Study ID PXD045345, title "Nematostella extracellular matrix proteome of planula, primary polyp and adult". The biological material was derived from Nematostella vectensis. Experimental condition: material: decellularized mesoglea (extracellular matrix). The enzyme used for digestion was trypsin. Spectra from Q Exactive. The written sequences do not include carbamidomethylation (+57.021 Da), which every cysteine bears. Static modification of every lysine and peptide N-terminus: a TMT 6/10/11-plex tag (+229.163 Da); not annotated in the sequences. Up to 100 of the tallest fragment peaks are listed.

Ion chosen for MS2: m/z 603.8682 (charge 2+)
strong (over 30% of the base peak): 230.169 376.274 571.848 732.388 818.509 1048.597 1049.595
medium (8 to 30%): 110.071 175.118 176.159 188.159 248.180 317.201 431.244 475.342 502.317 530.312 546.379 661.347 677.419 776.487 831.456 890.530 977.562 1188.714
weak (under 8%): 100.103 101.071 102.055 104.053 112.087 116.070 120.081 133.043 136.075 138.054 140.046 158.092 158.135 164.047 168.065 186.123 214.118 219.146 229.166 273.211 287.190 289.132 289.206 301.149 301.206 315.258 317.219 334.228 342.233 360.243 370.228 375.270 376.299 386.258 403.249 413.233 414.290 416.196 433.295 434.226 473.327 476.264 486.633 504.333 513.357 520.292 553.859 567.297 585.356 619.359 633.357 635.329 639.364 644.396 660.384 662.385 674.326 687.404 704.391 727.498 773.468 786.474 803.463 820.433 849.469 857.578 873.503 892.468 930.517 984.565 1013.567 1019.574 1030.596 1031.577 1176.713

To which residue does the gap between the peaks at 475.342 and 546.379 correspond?
The gap comes to 71.037. The residue that fits is alanine (A), residue mass 71.037.

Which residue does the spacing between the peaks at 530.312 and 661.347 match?
They sit 131.035 apart, and that matches methionine (M) (residue mass 131.040).

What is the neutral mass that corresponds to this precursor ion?
1205.722 Da, calculated as (m/z − 1.00728) × 2.

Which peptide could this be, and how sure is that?
1) SNVMAVK (almost certain, 99%)

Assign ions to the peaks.
376.274 -> y1, 475.342 -> y2, 546.379 -> y3, 677.419 -> y4, 776.487 -> y5, 890.530 -> y6, 317.201 -> b1, 431.244 -> b2, 530.312 -> b3, 661.347 -> b4, 732.388 -> b5, 831.456 -> b6, 873.503 -> y6-NH3, 413.233 -> b2-H2O, 289.206 -> a1, 403.249 -> a2, 502.317 -> a3, 633.357 -> a4, 704.391 -> a5, 803.463 -> a6, 416.196 -> int NVMA, 104.053 -> immonium M, 230.169 -> intact tag

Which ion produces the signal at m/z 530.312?
m/z 530.312 is identified as b3, representing the first 3 residues (SNV), charge 1+.

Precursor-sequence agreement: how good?
The expected m/z is 603.8677, making the error +0.9 ppm.

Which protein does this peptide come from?
6-phosphofructo-2-kinase domain-containing protein (NEMVEDRAFT_v1g234745, A7S156), residues 145 to 151.

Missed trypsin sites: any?
Missed sites: 0.